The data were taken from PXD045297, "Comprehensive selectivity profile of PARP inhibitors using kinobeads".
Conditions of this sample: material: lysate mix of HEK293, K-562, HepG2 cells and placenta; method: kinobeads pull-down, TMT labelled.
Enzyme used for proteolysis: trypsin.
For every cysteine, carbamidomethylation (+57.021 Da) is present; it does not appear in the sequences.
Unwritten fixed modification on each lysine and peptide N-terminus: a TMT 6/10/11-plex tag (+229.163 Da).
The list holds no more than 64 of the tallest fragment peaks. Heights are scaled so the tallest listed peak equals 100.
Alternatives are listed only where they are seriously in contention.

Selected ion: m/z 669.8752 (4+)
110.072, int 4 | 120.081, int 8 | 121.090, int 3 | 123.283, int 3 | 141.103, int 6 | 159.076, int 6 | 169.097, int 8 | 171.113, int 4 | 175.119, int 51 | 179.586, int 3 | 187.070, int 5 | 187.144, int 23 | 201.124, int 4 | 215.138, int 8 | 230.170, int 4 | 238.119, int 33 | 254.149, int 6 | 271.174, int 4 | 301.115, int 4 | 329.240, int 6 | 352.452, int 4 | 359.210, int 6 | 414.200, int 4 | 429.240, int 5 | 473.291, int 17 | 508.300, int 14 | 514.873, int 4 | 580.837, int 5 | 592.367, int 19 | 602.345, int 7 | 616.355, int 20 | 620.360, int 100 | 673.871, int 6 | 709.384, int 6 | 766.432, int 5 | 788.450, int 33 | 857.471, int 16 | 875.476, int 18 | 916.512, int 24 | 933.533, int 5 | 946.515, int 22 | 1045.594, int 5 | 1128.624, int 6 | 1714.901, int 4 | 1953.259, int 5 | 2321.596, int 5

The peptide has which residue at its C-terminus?
R (arginine).

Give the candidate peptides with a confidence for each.
#1 VGSFPASAVTLADAGGLPATRPVHR (confident)

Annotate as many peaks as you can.
110.07 imm. H | 120.08 imm. F | 141.10 internal-PA-CO | 159.08 internal-AS | 169.10 internal-PA | 171.11 internal-AV | 175.12 y1 | 187.07 internal-AD | 187.14 internal-TL-CO | 201.12 internal-VT | 215.14 internal-TL | 230.17 whole tag | 301.12 internal-DAGG | 329.24 b1 | 473.29 b3 | 508.30 y4 | 580.84 y11(2+) | 592.37 a4 | 602.35 b4-H2O | 616.36 y12(2+) | 620.36 b4 | 673.87 y13(2+) | 709.38 y14(2+) | 788.45 b6 | 857.47 b7-H2O | 875.48 b7 | 916.51 y8-NH3 | 933.53 y8 | 946.52 b8 | 1045.59 b9 | 1128.62 b10-H2O

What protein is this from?
Non-receptor tyrosine-protein kinase TNK1 (TNK1, Q13470), residues 432 to 456.

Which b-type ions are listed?
b1, b3, b4, b6, b7, b8 and b9.

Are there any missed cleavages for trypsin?
Missed sites: 0.

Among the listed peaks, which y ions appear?
y1, y4, y8, y11, y12, y13 and y14.